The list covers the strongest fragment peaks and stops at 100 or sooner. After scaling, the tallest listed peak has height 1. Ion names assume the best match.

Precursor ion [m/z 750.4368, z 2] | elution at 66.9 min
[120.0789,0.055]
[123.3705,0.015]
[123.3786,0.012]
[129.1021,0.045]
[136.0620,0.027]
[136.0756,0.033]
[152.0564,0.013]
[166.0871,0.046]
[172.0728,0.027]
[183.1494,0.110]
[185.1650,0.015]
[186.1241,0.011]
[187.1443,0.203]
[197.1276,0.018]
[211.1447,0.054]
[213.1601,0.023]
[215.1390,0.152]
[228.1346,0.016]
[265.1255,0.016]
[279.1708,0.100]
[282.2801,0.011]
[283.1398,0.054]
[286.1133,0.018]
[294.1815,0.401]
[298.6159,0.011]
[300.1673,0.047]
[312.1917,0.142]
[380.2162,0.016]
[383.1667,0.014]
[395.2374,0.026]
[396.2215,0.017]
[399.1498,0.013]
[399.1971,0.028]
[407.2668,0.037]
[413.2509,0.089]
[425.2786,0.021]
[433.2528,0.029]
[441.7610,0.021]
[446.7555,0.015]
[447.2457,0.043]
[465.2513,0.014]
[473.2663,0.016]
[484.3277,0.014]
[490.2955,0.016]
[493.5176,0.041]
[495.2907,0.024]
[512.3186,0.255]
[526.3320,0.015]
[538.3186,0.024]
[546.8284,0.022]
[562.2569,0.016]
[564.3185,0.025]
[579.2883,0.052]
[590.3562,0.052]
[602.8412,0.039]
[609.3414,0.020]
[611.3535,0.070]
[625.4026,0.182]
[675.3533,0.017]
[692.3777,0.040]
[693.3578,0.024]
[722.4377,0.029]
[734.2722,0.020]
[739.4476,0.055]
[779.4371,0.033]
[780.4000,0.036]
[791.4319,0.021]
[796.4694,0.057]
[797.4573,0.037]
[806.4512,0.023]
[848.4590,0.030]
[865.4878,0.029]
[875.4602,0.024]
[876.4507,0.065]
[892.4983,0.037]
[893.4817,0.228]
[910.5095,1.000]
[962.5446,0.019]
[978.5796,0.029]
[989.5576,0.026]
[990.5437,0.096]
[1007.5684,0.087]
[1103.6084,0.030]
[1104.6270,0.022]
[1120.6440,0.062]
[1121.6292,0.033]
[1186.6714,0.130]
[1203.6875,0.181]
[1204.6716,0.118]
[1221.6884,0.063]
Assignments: y1 +F = 166.0871; y2 +I = 279.1708; y3 +T = 380.2162; y5 +PI = 590.3562; y8 +NGN = 875.4602; b2 +NG = 172.0728; b3 +K = 300.1673; b4 +L = 413.2509; b5 +V = 512.3186; b6 +I = 625.4026; b7 +N = 739.4476; b8 +G = 796.4694; b9 +N = 910.5095; b10 +P = 1007.5684; b11 +I = 1120.6440; b12 +T = 1221.6884; b12(2+) = 611.3535; b3-NH3 = 283.1398; b4-H2O = 395.2374; b4-NH3 = 396.2215; b5-NH3 = 495.2907; b8-NH3 = 779.4371; b9-H2O = 892.4983; b9-NH3 = 893.4817; b9-H2O(2+) = 446.7555; b9-NH3(2+) = 447.2457; b10-H2O = 989.5576; b10-NH3 = 990.5437; b11-NH3 = 1103.6084; b12-H2O = 1203.6875; b12-NH3 = 1204.6716; b12-NH3(2+) = 602.8412; a5 = 484.3277; internal-PI-CO = 183.1494; internal-LV-CO = 185.1650; internal-GK = 186.1241; internal-IT-CO = 187.1443; internal-IT-H2O = 197.1276; internal-PI = 211.1447; internal-LV = 213.1601; internal-IT = 215.1390; internal-IN = 228.1346; internal-NGN = 286.1133; internal-PIT-H2O = 294.1815; internal-PIT = 312.1917; internal-NGNP = 383.1667; internal-INGN = 399.1971; internal-PITI = 425.2786; immonium F = 120.0789
Interpretation: NGKLVINGNPITIF (confident)
PTMs: none; Chemical formula: C69H114N18O19; Cleavages seen: 12 of 13; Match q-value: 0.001; Protein: Glyceraldehyde-3-phosphate dehydrogenase (GAPDH, P04406); Order not fixed by the main ion series: N1-G2

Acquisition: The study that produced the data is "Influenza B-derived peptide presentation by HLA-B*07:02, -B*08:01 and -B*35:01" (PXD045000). The sample is from Homo sapiens. Sample conditions: strain: C1R.B*35:01; material: B-lymphoblastoid cells; genotype: transfected with HLA-B*35:01; treatment: uninfected; extract: HLA class I peptides immunopurified with W6/32 antibody; fraction: pool 6. Data were acquired on peptides that had not been treated with a protease. The peptides were measured on Q Exactive.